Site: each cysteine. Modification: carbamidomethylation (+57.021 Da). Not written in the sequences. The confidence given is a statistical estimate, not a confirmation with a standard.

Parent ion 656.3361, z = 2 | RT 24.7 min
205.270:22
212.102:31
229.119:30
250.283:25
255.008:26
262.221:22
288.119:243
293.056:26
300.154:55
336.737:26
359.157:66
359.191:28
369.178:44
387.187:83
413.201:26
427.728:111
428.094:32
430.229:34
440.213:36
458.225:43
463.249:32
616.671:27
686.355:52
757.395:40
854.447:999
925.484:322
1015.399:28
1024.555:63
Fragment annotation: 686.355 (y8), 757.395 (y9), 854.447 (y10), 427.728 (y10 2+), 925.484 (y11), 463.249 (y11 2+), 1024.555 (y12), 288.119 (b3), 387.187 (b4), 458.225 (b5), 369.178 (b4-H2O), 440.213 (b5-H2O), 359.191 (a4), 430.229 (a5), 229.119 (EV internal), 300.154 (AEV internal)
Peptide call: SAEVAPASAGAAGPR (90%)
Molecular formula: C54H90N18O20
Intensity explained: 86%
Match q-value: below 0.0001
Residues the ladder does not order: S1-E3, S8-R15

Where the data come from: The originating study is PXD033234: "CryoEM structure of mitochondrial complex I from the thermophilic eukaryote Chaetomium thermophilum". The sample derives from Thermochaetoides thermophila. Experimental condition: material: purified mitochondrial complex I. Proteins were subjected to digestion with trypsin. MS2 spectra: HCD, acquired on Orbitrap Fusion Lumos.